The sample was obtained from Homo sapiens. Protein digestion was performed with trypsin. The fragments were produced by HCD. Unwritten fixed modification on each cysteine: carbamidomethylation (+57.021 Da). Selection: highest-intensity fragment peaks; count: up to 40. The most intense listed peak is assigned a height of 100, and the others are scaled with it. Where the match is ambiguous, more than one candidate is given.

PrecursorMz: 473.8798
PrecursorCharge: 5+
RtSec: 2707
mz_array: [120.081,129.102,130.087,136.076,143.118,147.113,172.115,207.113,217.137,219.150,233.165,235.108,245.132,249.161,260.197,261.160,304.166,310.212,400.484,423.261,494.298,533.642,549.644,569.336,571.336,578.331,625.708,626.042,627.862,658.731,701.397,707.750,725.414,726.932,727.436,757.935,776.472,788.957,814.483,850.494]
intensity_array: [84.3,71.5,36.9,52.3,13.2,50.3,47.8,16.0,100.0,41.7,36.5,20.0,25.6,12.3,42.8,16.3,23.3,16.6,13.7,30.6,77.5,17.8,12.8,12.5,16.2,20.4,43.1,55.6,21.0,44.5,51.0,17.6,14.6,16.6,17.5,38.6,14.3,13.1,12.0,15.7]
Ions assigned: y1 at 147.113 | y2 at 260.197 | y3 at 423.261 | y4 at 494.298 | y13 2+ at 788.957 | y16 3+ at 625.708 | y17 3+ at 658.731 | y18 3+ at 707.750 | b2 at 245.132 | y1-H2O at 129.102 | y1-NH3 at 130.087 | a2 at 217.137 | int. AY-CO at 207.113 | int. IF-CO at 233.165 | int. AY at 235.108 | int. IF at 261.160 | int. FVG at 304.166 | imm F at 120.081 | imm Y at 136.076 | y16 3+ 13C at 626.042
Candidate peptides:
1) MIFVGIKKKEERADLIAYLK (0.90)
Mass error: +1.0 ppm | Intensity explained: 67% | Species: Homo sapiens | Measured neutral mass: 2364.363 Da | Residues the ladder does not order: M1-I2, G5-K7, K8-I16